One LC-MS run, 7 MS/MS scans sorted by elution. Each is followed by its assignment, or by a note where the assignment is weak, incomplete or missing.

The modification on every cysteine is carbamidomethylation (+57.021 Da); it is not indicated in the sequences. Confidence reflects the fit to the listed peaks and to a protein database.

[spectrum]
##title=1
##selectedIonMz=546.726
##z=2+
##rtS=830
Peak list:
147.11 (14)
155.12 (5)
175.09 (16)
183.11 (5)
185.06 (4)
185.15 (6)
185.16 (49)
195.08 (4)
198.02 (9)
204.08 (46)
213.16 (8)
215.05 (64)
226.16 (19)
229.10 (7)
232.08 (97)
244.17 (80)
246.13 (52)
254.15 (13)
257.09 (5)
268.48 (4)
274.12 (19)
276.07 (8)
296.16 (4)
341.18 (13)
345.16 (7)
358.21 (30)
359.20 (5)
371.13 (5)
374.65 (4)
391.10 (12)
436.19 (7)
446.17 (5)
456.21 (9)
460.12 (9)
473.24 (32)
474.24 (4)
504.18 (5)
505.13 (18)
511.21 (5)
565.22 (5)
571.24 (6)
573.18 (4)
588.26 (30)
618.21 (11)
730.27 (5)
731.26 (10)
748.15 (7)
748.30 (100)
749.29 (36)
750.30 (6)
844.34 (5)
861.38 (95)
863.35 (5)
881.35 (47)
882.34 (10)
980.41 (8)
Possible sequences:
- CAGPQDMEGK	possible, 60%
Neutral mass: 1091.437 Da
Explained peaks: y1 +K 147.11, y8 861.38, b2 +CA 232.08, y8-17 844.34, a2 204.08

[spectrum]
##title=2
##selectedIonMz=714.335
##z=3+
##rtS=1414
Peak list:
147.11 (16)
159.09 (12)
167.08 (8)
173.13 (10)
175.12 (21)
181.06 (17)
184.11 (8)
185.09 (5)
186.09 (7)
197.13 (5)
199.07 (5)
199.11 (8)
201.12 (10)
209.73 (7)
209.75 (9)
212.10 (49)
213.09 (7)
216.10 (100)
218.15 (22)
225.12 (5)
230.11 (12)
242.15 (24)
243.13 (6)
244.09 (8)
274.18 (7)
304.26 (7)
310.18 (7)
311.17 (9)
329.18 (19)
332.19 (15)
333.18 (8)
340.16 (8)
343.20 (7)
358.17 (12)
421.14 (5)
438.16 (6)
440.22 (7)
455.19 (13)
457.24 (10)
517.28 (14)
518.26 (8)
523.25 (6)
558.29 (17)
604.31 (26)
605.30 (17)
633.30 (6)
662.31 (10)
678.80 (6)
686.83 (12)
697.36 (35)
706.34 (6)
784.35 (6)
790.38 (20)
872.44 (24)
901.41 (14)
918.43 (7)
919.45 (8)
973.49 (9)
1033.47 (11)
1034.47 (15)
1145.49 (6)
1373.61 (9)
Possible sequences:
- SQIQTPNPNQDQWSGQNAK	confident, 99%
Calculated mass: 2139.9934 Da
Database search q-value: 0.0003
Neutral mass: 2139.983 Da
Explained peaks: y1 +K 147.11, y2 +A 218.15, y3 +N 332.19, y5 +GQ 517.28, y6 +S 604.31, y7 +W 790.38, y8 +Q 918.43, y9 +D 1033.47, y12^2 +PNQ 686.83, b2 +SQ 216.10, b3 +I 329.18, b4 +Q 457.24, b5 +T 558.29, y2-17 201.12, y8-17 901.41, b2-17 199.07, b3-18 311.17, int(PN-28) 184.11, int(GQ) 186.09, int(TP) 199.11, int(PN) 212.10, int(QT) 230.11, int(QI) 242.15, int(QD) 244.09, int(PNQ) 340.16, int(IQT) 343.20, int(PNQD) 455.19, Imm-W 159.09

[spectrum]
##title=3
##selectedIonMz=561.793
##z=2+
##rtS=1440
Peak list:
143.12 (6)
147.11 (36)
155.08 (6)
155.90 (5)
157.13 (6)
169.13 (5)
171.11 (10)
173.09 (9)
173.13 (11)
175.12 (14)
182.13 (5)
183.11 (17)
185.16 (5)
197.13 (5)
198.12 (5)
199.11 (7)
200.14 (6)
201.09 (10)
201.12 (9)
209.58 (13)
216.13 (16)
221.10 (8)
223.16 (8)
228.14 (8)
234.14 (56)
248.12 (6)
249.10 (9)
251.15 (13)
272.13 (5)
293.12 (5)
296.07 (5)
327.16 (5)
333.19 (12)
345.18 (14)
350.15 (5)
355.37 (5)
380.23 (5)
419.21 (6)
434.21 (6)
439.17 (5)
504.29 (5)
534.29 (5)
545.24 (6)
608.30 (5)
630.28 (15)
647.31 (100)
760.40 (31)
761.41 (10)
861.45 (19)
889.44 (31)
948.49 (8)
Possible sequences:
- RDFIDIESK	confident, 99%
Calculated mass: 1121.5717 Da
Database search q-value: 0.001
Neutral mass: 1121.571 Da
Explained peaks: y1 +K 147.11, y2 +S 234.14, b2 +RD 272.13, b3 +F 419.21, b5 +ID 647.31, b6 +I 760.40, b7 +E 889.44, y2-18 216.13, y3-18 345.18, b5-17 630.28, a7 861.45

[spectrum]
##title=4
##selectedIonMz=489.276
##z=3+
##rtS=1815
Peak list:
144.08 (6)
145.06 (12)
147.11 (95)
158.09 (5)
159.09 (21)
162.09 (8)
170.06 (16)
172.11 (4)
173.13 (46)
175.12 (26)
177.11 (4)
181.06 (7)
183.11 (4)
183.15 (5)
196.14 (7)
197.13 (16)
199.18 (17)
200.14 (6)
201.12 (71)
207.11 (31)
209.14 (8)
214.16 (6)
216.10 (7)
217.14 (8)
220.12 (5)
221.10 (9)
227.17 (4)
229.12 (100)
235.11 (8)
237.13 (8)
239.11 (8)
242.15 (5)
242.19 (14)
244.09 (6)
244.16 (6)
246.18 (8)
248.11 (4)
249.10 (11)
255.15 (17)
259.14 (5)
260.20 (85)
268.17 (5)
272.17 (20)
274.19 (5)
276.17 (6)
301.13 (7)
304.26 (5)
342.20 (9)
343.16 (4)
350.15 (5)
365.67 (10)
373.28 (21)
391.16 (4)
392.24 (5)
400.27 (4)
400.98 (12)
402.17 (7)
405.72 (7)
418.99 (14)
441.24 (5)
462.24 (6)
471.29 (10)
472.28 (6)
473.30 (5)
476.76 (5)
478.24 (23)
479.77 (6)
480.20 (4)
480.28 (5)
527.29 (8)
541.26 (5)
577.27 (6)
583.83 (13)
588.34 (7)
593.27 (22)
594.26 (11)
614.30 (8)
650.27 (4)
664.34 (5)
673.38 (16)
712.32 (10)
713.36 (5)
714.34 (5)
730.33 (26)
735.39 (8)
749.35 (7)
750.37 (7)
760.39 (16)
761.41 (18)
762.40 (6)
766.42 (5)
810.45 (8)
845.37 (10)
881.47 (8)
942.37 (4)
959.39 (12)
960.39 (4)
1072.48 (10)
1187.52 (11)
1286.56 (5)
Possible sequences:
- WLLTAAHCLKPR	probable, 90%
Calculated mass: 1464.8024 Da
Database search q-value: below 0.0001
Neutral mass: 1464.806 Da
Explained peaks: y1 +R 175.12, y2 +P 272.17, y3 +K 400.27, y5 +CL 673.38, y6 +H 810.45, y6^2 405.72, y7 +A 881.47, y7^2 441.24, y8^2 +A 476.76, y9^2 +T 527.29, y10^2 +L 583.83, y1-17 158.09, y2-17 255.15, Imm-W 159.09

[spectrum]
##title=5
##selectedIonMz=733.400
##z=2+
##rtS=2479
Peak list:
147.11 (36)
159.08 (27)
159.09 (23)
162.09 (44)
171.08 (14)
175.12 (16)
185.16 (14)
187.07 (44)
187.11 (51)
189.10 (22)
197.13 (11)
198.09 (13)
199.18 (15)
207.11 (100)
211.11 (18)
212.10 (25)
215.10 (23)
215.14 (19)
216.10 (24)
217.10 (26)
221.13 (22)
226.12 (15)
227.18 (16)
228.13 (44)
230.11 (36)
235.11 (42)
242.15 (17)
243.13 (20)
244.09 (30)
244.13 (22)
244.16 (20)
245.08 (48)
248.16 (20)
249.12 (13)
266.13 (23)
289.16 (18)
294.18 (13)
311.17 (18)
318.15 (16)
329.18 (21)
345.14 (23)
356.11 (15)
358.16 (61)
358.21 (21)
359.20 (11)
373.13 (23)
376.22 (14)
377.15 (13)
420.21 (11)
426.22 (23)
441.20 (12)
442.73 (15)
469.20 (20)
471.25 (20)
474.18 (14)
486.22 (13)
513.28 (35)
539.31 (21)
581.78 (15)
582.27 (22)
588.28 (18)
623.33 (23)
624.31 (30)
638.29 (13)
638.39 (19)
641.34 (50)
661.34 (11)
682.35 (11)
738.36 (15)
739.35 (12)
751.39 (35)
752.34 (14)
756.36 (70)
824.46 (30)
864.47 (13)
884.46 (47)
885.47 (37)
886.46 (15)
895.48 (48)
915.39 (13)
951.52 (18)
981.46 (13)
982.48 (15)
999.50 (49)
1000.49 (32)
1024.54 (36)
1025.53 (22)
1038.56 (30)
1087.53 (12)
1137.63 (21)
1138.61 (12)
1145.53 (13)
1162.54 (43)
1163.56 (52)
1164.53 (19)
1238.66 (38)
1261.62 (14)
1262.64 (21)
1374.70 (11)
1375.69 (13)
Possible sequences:
- VQTLEAWVIHGGR	confident, 99%
Calculated mass: 1464.7837 Da
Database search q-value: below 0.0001
Neutral mass: 1464.785 Da
Explained peaks: y1 +R 175.12, y3 +GG 289.16, y4 +H 426.22, y5 +I 539.31, y7 +WV 824.46, y8 +A 895.48, y9 +E 1024.54, y10 +L 1137.63, y11 +T 1238.66, b2 +VQ 228.13, b3 +T 329.18, b2-17 211.11, b3-18 311.17, Imm-W 159.09

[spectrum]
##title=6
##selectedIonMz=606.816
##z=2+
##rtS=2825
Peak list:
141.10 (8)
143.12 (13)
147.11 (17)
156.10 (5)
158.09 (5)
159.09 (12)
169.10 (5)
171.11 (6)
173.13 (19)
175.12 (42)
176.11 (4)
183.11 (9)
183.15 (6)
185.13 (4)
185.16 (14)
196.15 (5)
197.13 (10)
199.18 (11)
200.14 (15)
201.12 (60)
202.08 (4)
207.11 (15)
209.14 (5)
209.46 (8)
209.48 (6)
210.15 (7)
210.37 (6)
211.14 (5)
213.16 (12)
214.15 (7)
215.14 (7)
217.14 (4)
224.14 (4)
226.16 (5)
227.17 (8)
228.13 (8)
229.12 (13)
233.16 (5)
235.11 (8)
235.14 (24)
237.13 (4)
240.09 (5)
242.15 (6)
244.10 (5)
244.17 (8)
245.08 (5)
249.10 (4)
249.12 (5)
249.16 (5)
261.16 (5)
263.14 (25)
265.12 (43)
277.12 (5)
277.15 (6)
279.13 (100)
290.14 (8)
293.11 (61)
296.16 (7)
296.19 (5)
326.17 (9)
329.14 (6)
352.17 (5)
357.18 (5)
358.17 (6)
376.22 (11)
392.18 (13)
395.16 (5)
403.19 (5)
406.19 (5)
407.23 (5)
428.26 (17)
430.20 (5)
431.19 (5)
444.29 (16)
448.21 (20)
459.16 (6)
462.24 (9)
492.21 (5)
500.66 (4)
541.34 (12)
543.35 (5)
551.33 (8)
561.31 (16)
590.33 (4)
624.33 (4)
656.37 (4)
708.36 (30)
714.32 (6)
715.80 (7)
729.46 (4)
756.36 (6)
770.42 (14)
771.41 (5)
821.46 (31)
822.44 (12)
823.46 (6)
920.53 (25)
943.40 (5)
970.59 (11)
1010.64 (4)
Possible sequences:
- YEVLFLGTDR	confident, 99%
Calculated mass: 1211.6186 Da
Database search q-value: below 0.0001
Neutral mass: 1211.617 Da
Explained peaks: y1 +R 175.12, y2 +D 290.14, y4 +GT 448.21, y5 +L 561.31, y6 +F 708.36, y7 +L 821.46, y8 +V 920.53, b2 +YE 293.11, b3 +V 392.18, b7 822.44, y1-17 158.09, y4-17 431.19, a2 265.12

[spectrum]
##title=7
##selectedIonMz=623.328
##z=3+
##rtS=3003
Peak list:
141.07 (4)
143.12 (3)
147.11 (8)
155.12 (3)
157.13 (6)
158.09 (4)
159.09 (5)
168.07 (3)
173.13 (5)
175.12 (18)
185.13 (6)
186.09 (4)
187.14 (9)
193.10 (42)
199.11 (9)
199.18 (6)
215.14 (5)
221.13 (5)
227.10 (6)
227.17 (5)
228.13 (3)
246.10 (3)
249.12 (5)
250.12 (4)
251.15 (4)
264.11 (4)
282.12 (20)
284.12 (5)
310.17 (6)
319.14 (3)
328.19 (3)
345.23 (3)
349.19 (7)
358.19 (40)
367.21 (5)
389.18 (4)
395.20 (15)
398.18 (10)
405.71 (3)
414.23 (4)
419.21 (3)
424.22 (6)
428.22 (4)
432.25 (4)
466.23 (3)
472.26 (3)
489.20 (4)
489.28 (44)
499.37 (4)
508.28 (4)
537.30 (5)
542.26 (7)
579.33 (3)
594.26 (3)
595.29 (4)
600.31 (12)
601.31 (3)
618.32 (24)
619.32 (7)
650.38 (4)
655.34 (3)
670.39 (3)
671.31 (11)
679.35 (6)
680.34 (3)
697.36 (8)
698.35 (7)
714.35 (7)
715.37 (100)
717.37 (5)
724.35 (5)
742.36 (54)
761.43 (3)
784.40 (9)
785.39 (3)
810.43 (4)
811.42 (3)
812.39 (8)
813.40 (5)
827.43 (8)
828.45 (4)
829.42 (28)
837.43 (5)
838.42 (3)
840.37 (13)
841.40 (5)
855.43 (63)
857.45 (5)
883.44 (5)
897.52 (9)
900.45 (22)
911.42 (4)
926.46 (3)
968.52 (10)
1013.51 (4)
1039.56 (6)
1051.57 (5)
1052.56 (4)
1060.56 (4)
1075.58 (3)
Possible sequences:
- GSHIFEALLANPEGSGLR	confident, 99%
Calculated mass: 1866.9588 Da
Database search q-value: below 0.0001
Neutral mass: 1866.962 Da
Explained peaks: y1 +R 175.12, y3 +GL 345.23, y4 +S 432.25, y5 +G 489.28, y6 +E 618.32, y7 +P 715.37, y7^2 358.19, y8 +N 829.42, y9 +A 900.45, b3 +GSH 282.12, b4 +I 395.20, b5 +F 542.26, b6 +E 671.31, b7 +A 742.36, b8 +L 855.43, b8^2 428.22, b9 +L 968.52, b10 +A 1039.56, y1-17 158.09, y5-17 472.26, y6-18 600.31, y6-17 601.31, y7-18 697.36, y7-17 698.35, y7-18^2 349.19, y8-18 811.42, y8-17 812.39, y9-17 883.44, y13-17^2 655.34, b3-18 264.11, b7-18 724.35, b8-18 837.43, b8-18^2 419.21, b17-18^2 838.42, a4 367.21, int(AL-28) 157.13, int(AL) 185.13, int(AN) 186.09, int(PE-28) 199.11, int(LL-28) 199.18, int(PE) 227.10, int(LL) 227.17, int(HI) 251.15, int(PEG) 284.12

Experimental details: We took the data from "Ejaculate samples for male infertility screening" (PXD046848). The sample was prepared from Homo sapiens. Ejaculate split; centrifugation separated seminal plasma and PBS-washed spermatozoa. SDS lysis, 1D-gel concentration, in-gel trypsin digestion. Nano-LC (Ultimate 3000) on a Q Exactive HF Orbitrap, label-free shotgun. Conditions of this sample: material: whole ejaculate; clinical group: healthy normozoospermic fertile. The digesting enzyme was trypsin. Which instrument? Q Exactive HF.